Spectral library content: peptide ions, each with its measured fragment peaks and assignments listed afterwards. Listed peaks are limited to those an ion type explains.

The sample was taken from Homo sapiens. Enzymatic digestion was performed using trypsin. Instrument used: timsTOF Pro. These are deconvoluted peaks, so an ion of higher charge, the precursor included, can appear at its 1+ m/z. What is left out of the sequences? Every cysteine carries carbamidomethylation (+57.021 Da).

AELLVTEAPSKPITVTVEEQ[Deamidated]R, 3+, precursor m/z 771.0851
314.169	24 [b3]
384.223	9 [internal APSK]
427.254	33 [b4]
526.321	24 [b5]
562.247	7 [y4]
586.811	7 [y10^2+]
609.360	14 [b6-H2O]
627.372	11 [b6]
661.314	16 [y5]
738.401	7 [b7-H2O]
756.413	10 [b7]
762.364	37 [y6]
809.449	7 [b8-H2O]
827.455	19 [b8]
861.433	8 [y7]
962.484	8 [y8]
999.539	31 [y18^2+]
1172.620	12 [y10]
1236.696	7 [b12]
1432.794	7 [b14-H2O]
1484.802	53 [y13]
1555.834	39 [y14]
1684.879	15 [y15]
1785.926	92 [y16]
1867.000	15 [y17-H2O]
1884.999	100 [y17]
2111.175	32 [y19]
Estimated confidence: 95%